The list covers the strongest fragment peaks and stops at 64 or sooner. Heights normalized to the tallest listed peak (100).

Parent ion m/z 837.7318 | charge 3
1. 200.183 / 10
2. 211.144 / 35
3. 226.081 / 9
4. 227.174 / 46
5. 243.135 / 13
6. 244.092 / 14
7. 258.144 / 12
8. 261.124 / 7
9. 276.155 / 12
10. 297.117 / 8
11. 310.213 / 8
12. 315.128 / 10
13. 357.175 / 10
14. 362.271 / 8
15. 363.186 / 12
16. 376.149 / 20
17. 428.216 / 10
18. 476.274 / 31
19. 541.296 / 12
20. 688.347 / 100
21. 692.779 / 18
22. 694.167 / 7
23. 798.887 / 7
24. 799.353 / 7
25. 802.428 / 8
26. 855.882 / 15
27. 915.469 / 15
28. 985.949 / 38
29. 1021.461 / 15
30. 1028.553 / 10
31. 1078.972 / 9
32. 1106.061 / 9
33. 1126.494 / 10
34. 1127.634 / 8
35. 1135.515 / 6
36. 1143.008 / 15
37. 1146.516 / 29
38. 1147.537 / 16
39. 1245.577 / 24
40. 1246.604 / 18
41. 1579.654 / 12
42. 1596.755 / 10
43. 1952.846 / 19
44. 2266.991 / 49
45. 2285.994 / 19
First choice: IIENAPYDSVEDVLNIPDLSEK plus a calcium ion in place of two protons (+37.947 Da), site not determined - 0.90
Measured neutral mass: 2510.174 Da
Ions assigned:
1. 200.183 / 10 = unknown
2. 211.144 / 35 = internal IP
3. 226.081 / 9 = internal EN-H2O
4. 227.174 / 46 = b2+
5. 243.135 / 13 = internal IE
6. 244.092 / 14 = internal EN
7. 258.144 / 12 = y2-H2O+
8. 261.124 / 7 = internal PY
9. 276.155 / 12 = y2+
10. 297.117 / 8 = internal ENA-H2O
11. 310.213 / 8 = unknown
12. 315.128 / 10 = internal ENA
13. 357.175 / 10 = internal IEN
14. 362.271 / 8 = unknown
15. 363.186 / 12 = y3+
16. 376.149 / 20 = unknown
17. 428.216 / 10 = unknown
18. 476.274 / 31 = y4+
19. 541.296 / 12 = b5+
20. 688.347 / 100 = y6+
21. 692.779 / 18 = unknown
22. 694.167 / 7 = unknown
23. 798.887 / 7 = unknown
24. 799.353 / 7 = unknown
25. 802.428 / 8 = unknown
26. 855.882 / 15 = y15++
27. 915.469 / 15 = y8+
28. 985.949 / 38 = y17++
29. 1021.461 / 15 = y18++
30. 1028.553 / 10 = y9+
31. 1078.972 / 9 = unknown
32. 1106.061 / 9 = unknown
33. 1126.494 / 10 = unknown
34. 1127.634 / 8 = y10+
35. 1135.515 / 6 = unknown
36. 1143.008 / 15 = y20++
37. 1146.516 / 29 = unknown
38. 1147.537 / 16 = unknown
39. 1245.577 / 24 = unknown
40. 1246.604 / 18 = unknown
41. 1579.654 / 12 = b14-NH3+
42. 1596.755 / 10 = unknown
43. 1952.846 / 19 = y17-H2O+
44. 2266.991 / 49 = y20-H2O+
45. 2285.994 / 19 = unknown

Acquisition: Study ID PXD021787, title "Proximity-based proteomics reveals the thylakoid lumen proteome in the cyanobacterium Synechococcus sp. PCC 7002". Species listed for the study: Synechococcus sp. and Picosynechococcus sp. PCC 7002. The sample: strain: PCC 7002; material: cells; medium: A+ medium, 37 °C, continuous light; treatment: biotin-phenol 2.5 mM 30 min then H2O2 10 mM 1 min (APEX2 labelling); extract: streptavidin enrichment of biotinylated proteins, on-bead trypsin digest. The proteins underwent trypsin digestion. These spectra were measured on Q Exactive HF-X. Peaks come from MaxQuant's processed lists, in which most multiply charged fragments are given as 1+.